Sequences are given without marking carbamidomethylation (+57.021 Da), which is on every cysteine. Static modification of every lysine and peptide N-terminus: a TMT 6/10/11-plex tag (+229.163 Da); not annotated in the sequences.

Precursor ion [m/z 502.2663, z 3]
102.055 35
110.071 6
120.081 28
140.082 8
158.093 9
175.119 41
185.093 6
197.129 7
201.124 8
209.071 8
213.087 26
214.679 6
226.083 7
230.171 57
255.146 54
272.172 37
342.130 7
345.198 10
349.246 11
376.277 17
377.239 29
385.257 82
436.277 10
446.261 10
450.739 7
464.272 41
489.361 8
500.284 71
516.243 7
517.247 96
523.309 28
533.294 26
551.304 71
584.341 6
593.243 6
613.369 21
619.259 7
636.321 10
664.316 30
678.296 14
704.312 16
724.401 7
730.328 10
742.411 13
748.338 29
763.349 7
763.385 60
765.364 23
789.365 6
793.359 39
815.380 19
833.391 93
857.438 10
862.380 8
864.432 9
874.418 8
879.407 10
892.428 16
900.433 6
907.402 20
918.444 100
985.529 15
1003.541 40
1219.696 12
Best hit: FSSPDEIDLPR
Confidence in the match: 99%
Explained intensity: 53% | Backbone bonds with an ion: 10 of 10 | Precursor neutral mass: 1503.777 Da
Labelled peaks: 175.119 y1+ +R, 272.172 y2+ +P, 385.257 y3+ +L, 500.284 y4+ +D, 613.369 y5+ +I, 742.411 y6+ +E, 857.438 y7+ +D, 377.239 b1+ +F, 464.272 b2+ +S, 551.304 b3+ +S, 763.385 b5+ +PD, 892.428 b6+ +E, 158.093 y1-NH3+, 255.146 y2-NH3+, 724.401 y6-H2O+, 446.261 b2-H2O+, 533.294 b3-H2O+, 874.418 b6-H2O+, 349.246 a1+, 436.277 a2+, 523.309 a3+, 864.432 a6+, 185.093 internal SP, 213.087 internal PD, 342.130 internal PDE, 102.055 immonium E, 120.081 immonium F, 230.171 tag ion

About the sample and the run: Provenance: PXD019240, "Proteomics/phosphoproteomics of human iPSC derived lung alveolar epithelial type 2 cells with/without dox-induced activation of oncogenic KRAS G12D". Biological source: Homo sapiens. Sample conditions: strain: iPSC line with NKX2-1 GFP and SFTPC tdTomato reporters; material: iPSC-derived alveolar epithelial type 2 cells; genotype: doxycycline-inducible KRAS G12D in AAVS1; extract: whole proteome; tmt mix: doxycycline vs vehicle. Cleaved with trypsin. Mass spectrometer: Q Exactive HF-X. Fragment peaks have been charge-reduced to 1+ wherever their charge could be determined.